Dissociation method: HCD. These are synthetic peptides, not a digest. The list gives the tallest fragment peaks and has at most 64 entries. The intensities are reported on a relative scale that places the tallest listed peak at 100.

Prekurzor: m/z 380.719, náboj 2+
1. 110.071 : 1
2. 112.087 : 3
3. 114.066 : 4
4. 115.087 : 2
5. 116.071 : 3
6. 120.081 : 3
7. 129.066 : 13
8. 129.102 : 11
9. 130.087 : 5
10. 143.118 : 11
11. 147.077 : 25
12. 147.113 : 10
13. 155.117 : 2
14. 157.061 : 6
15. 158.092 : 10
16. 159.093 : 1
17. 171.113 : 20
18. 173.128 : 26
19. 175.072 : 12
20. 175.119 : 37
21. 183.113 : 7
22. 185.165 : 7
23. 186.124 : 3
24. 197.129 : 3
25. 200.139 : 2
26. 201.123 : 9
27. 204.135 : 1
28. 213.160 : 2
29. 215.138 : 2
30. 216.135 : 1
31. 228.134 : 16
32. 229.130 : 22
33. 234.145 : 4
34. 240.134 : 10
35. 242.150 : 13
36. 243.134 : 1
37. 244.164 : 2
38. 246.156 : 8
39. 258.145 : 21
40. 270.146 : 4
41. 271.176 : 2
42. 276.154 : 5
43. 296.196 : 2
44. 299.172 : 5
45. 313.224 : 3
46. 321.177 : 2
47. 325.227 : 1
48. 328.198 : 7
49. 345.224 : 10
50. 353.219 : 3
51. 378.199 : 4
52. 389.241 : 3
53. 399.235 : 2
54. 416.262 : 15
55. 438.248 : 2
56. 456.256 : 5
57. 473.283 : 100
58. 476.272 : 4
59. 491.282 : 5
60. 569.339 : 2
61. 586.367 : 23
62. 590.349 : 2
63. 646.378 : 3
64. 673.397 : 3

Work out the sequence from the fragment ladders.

The precursor is at m/z 380.719, its charge is 2+, and its neutral mass is 759.423 Da.

The y-ion series, read from the C-terminus, with a start of 19.018 (water plus a proton):
y1 175.119: +156.101 = R
y2 246.156: +71.037 = A
y3 345.224: +99.068 = V
y4 416.262: +71.038 = A
y5 473.283: +57.021 = G
y6 586.367: +113.084 = L/I
y7 673.397: +87.030 = S
Taking the last y ion from MH+ leaves 87.03 = S

matched_peptide = SSLGAVAR; calculated_mass = 759.424 Da. Telling L from I takes more than these masses.

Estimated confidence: 99%
Peaks accounted for: 175.12 = y1, 246.16 = y2, 345.22 = y3, 416.26 = y4, 473.28 = y5, 586.37 = y6, 673.40 = y7, 175.07 = b2, 158.09 = y1-NH3, 229.13 = y2-NH3, 328.20 = y3-NH3, 399.24 = y4-NH3, 456.26 = y5-NH3, 569.34 = y6-NH3, 157.06 = b2-H2O, 270.15 = b3-H2O, 147.08 = a2, 129.07 = int. GA, 143.12 = int. LG-CO, 171.11 = int. LG, 173.13 = int. SL-CO, 183.11 = int. SL-H2O, 201.12 = int. SL, 228.13 = int. GAV, 240.13 = int. SLG-H2O, 242.15 = int. LGA, 258.15 = int. SLG, 299.17 = int. GAVA, 112.09 = immonium R-NH3